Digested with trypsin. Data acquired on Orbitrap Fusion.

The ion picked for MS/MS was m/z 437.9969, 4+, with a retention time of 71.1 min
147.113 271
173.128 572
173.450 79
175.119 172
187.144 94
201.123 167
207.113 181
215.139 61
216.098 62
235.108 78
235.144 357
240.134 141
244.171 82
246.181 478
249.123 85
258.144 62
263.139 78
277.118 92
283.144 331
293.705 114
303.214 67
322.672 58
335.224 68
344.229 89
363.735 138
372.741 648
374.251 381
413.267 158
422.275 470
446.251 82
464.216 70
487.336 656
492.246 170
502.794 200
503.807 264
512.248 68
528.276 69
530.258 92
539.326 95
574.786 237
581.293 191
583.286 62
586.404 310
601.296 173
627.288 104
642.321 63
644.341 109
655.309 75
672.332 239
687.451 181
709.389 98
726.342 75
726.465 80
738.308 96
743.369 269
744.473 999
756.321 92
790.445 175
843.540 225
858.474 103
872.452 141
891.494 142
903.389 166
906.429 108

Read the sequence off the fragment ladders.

The precursor ion at m/z 437.9969 carries charge 4+, so its neutral mass is 1747.958 Da.

y-ion ladder, read starting at the C-terminus, from H2O plus a proton (19.018):
y1 175.119: +156.101 = R
y2 303.214: +128.095 = K
y3 374.251: +71.037 = A
y4 487.336: +113.085 = L/I
y5 586.404: +99.068 = V
y6 687.451: +101.047 = T
y7 744.473: +57.022 = G
y8 843.540: +99.067 = V
How far from the last y ion to MH+? 905.43 = a stretch that the mass alone does not identify

b ions read from the N-terminal end; the starting point is a proton (1.007):
b2 216.098: +215.091 = a gap that may be N + T, or Q + S (this step gives no order)
b? 530.258: +314.160 = a gap that may be K + W (this step gives no order)
b? 601.296: +71.038 = A
b? 672.332: +71.036 = A
b? 743.369: +71.037 = A
b? 906.429: +163.060 = Y

These singly charged ions give only part of the sequence: {215.091}{314.160}AAAYVGTVLAKR. L stands for leucine or isoleucine, which have the same mass.

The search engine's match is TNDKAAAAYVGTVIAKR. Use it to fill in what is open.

215.091 Da is TN, whose residues add up to 215.091.
314.160 Da is DKA, whose residues add up to 314.159.
Whole peptide: calculated 1747.958 Da, measured 1747.958.

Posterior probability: 99%
Marked peaks: 173.128 = internal-TV-CO; 175.119 = y(1); 201.123 = internal-TV; 207.113 = internal-AY-CO; 216.098 = b(2); 235.108 = internal-AY; 235.144 = internal-YV-CO; 240.134 = internal-VGT-H2O; 244.171 = y(4)++; 258.144 = internal-VGT; 263.139 = internal-YV; 293.705 = y(5)++; 303.214 = y(2); 335.224 = y(6)-H2O++; 344.229 = y(6)++; 363.735 = y(7)-H2O++; 372.741 = y(7)++; 374.251 = y(3); 413.267 = y(8)-H2O++; 422.275 = y(8)++; 487.336 = y(4); 503.807 = y(9)++; 512.248 = b(5)-H2O; 530.258 = b(5); 539.326 = y(10)++; 583.286 = b(6)-H2O; 586.404 = y(5); 601.296 = b(6); 644.341 = a(7); 655.309 = b(7)-NH3; 672.332 = b(7); 687.451 = y(6); 726.342 = b(8)-NH3; 726.465 = y(7)-H2O; 743.369 = b(8); 744.473 = y(7); 843.540 = y(8); 906.429 = b(9)